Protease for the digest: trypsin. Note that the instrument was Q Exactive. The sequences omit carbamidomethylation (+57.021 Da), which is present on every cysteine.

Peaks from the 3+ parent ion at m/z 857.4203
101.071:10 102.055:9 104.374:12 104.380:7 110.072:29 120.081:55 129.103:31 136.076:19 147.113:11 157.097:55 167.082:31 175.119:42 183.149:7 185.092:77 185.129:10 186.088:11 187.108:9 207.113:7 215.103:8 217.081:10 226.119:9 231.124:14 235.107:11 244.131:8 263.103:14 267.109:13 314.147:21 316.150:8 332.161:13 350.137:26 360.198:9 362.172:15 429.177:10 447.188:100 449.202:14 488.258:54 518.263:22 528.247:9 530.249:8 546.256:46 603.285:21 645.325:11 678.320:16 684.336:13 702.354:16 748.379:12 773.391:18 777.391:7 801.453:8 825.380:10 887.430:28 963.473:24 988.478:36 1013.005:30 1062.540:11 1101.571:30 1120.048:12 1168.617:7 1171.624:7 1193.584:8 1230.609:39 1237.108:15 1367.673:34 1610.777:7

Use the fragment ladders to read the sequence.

The neutral mass of the precursor (m/z 857.4203, 3+) is 2569.239 Da.

y series read C-terminus first; origin at water plus a proton (19.018):
y1 175.119: +156.101 = R
y3 360.198: +185.079 = a gap that may be A + N, or G + Q (this step gives no order)
y4 488.258: +128.060 = Q
y5 603.285: +115.027 = D
y6 702.354: +99.069 = V
y7 773.391: +71.037 = A
y8 887.430: +114.039 = N
y9 988.478: +101.048 = T
y10 1101.571: +113.093 = L/I
y11 1230.609: +129.038 = E
y12 1367.673: +137.064 = H
y14 1610.777: +243.104 = a gap that may be D + K, or D + Q, or E + N, or G + W (this step gives no order)
What remains between the final y ion and the whole peptide (MH+)? 959.47 = a gap that this step does not resolve

b series from the N-terminal end, starting value H+ (1.007):
b2 185.092: +184.085 = a gap that may be P + S (this step gives no order)
b3 332.161: +147.069 = F
b4 447.188: +115.027 = D
b5 546.256: +99.068 = V
b6 645.325: +99.069 = V

From b 645.325, y 1610.777 and the neutral mass: 315.15 = a gap that this step does not resolve

Reading, N- to C-terminus: <184.085>FDVV<315.15><243.104>HELTNAVDQ<185.079>R (unresolved stretches are given as masses). Mass does not tell L from I, so L stands for either.

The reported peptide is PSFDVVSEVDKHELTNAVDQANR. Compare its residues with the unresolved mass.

184.085 Da is PS, whose residues add up to 184.085.
315.15 Da is SEV, whose residues add up to 315.143.
243.104 Da is DK, whose residues add up to 243.122.
185.079 Da is AN, whose residues add up to 185.080.
Calculated mass 2569.241 Da; observed 2569.239 Da.

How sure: confident, 99%
Annotation:
447.19	b4
185.09	b2
157.10	a2
120.08	imm. F
488.26	y4
546.26	b5
175.12	y1
1230.61	y11
988.48	y9
1367.67	y12
167.08	b2-H2O
1101.57	y10
1013.01	y18++
110.07	imm. H
887.43	y8
350.14	SFD internal
963.47	y17++
518.26	a5
314.15	b3-H2O
603.29	y5
773.39	y7
702.35	y6
362.17	FDV internal
1237.11	y22++
263.10	FD internal
449.20	SFDV internal
267.11	HE internal
332.16	b3
684.34	y12++
1120.05	y20++
748.38	y13++
235.11	SF internal
1062.54	y19++
645.33	b6
186.09	NA internal
101.07	imm. Q
429.18	b4-H2O
217.08	SE internal
360.20	y3
528.25	b5-H2O
187.11	VS internal
102.06	imm. E
316.15	VSE internal
1193.58	y21++
215.10	DV internal
244.13	DK internal
1610.78	y14
207.11	SF-CO internal